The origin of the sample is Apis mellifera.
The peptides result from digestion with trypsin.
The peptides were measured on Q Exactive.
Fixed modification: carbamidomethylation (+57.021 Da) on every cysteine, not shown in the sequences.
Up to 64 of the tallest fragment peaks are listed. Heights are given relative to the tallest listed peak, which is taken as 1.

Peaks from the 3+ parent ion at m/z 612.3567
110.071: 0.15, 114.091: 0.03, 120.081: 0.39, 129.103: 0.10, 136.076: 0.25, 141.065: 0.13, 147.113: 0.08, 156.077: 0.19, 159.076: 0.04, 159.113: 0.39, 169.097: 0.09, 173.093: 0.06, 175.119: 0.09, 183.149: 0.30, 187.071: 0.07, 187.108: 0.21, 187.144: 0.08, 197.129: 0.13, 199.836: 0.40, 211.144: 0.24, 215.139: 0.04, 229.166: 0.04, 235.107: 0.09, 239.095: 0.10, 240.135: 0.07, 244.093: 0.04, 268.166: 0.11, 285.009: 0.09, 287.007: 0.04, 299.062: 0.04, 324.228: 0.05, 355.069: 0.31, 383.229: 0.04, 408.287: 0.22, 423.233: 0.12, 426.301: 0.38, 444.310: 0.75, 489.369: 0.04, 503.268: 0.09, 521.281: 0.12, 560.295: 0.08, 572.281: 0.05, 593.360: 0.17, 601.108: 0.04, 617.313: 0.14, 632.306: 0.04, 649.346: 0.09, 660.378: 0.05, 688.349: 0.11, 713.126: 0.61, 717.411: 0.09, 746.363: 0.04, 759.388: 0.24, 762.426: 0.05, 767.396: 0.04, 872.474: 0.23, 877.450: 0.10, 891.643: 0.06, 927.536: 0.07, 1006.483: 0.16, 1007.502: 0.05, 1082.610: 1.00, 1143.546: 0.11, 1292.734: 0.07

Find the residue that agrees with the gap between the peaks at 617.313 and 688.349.
The gap comes to 71.036. The residue that fits is alanine (A), residue mass 71.037.

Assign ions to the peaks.
  156.077 y1
  423.233 y4
  560.295 y5
  617.313 y6
  688.349 y7
  759.388 y8
  872.474 y9
  1082.610 y11
  1292.734 y13
  187.108 b2
  169.097 b2-H2O
  383.229 b4-H2O
  159.113 a2
  240.135 AAP internal
  268.166 GPL internal
  324.228 LPL internal
  110.071 imm. H

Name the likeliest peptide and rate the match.
SVLTAAPLPLLAAGHGPLH - high, 99%
Probably co-isolated: ADFDQLHEDIQQAFR (3+, m/z 611.62): y1 175.119, b2 187.071, y4 521.281, y6 762.426, y7 877.450, y9 1143.546